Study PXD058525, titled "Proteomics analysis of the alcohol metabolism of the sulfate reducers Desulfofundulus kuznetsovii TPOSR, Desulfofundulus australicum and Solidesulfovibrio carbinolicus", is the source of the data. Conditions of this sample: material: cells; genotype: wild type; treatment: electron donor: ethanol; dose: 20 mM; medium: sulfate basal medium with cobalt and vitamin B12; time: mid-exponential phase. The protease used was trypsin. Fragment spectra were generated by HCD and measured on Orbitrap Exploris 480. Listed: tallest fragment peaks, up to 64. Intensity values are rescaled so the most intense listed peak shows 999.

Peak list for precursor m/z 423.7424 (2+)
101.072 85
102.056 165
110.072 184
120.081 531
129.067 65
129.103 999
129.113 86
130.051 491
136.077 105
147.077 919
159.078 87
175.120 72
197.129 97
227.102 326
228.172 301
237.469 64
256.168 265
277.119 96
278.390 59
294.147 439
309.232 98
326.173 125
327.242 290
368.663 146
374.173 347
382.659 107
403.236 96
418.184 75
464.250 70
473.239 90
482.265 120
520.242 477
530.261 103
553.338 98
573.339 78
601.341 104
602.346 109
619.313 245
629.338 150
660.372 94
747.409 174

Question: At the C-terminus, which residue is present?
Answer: Glutamine [Q].

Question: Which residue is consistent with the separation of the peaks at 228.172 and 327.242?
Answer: Here the gap is 99.070, a match for valine (V) with its residue mass of 99.068.

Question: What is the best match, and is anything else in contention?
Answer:
* VKVPEFQ [confident, 99%]

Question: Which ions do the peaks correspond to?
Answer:
| m/z | ion |
|---|---|
| 101.07 | Imm-Q |
| 102.06 | Imm-E |
| 120.08 | Imm-F |
| 129.07 | y1-H2O+ |
| 130.05 | y1-NH3+ |
| 147.08 | y1+ |
| 197.13 | VP internal |
| 227.10 | PE internal |
| 228.17 | b2+ |
| 277.12 | y2-NH3+ |
| 294.15 | y2+ |
| 309.23 | b3-H2O+ |
| 326.17 | VPE internal |
| 327.24 | b3+ |
| 374.17 | PEF internal |
| 473.24 | VPEF internal |
| 520.24 | y4+ |
| 553.34 | b5+ |
| 619.31 | y5+ |
| 747.41 | y6+ |

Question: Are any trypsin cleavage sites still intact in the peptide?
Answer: The count is 1, after K2.